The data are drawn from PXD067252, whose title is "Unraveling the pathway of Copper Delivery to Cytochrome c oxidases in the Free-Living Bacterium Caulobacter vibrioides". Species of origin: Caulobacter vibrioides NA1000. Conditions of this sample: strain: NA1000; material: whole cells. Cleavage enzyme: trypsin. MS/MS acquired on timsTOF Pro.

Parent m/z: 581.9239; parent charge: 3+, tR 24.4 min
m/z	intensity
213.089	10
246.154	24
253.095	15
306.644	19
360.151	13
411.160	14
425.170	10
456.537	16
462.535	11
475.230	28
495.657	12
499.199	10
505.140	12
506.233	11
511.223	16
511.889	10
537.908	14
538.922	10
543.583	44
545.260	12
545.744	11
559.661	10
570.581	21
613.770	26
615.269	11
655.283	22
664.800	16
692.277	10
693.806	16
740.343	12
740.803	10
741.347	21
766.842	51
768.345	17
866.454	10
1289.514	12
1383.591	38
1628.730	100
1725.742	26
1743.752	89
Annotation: 246.154 = y2; 475.230 = y4; 306.644 = y5^2; 740.343 = y7; 613.770 = y11^2; 1628.730 = y15; 213.089 = b2; 360.151 = b3; 655.283 = b6; 1383.591 = b13; 692.277 = b13^2; 740.803 = b14-18^2; 1743.752 = p; 411.160 = GTHD internal
Matches:
* DPFGTHDSFGAHNN[Deamidated]AR	85%
* DPFGTHDSFGAHN[Deamidated]NAR	15%
PTMs: deamidation on N14
Theoretical neutral mass: 1742.7397 Da
Precursor error: +5.8 ppm
Intensity explained: 49%
Cleavages seen: 10 of 15
Protein match: Lysine--tRNA ligase (lysS, B8GXH3)
Position in protein: 142-157
Taxon: Caulobacter vibrioides